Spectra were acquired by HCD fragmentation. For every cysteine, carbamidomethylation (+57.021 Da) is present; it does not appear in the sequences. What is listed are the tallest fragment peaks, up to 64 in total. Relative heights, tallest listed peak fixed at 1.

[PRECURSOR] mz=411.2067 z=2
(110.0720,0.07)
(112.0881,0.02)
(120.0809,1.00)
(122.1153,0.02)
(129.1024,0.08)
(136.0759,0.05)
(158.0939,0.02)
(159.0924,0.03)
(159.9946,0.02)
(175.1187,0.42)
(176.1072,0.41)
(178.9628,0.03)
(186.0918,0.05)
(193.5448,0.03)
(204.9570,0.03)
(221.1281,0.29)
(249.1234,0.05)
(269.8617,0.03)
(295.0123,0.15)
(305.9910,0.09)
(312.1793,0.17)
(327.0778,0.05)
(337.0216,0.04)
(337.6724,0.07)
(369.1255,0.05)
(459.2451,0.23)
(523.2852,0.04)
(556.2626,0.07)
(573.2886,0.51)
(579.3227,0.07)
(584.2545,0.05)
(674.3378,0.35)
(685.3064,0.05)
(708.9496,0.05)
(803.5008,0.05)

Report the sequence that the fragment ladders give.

Taking the precursor at m/z 411.2067 with its charge of 2+, we get a neutral mass of 820.399 Da.

y series from the C-terminal end, starting value H2O + H+ (19.018):
y1 175.1187: +156.1009 = R
y2 312.1793: +137.0606 = H
y3 459.2451: +147.0658 = F
y4 573.2886: +114.0435 = N
y5 674.3378: +101.0492 = T
Interval from the last y ion to the full peptide (MH+): 147.07 = F

The peptide FTNFHR is the match, with a theoretical mass of 820.398 Da.

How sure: 99%
Peak annotations: imm(H) = 110.0720; imm(R-NH3) = 112.0881; imm(F) = 120.0809; y(1)-NH3 = 158.0939; y(1) = 175.1187; a(2) = 221.1281; b(2) = 249.1234; y(2) = 312.1793; y(5)(2+) = 337.6724; y(3) = 459.2451; y(4)-NH3 = 556.2626; y(4) = 573.2886; y(5) = 674.3378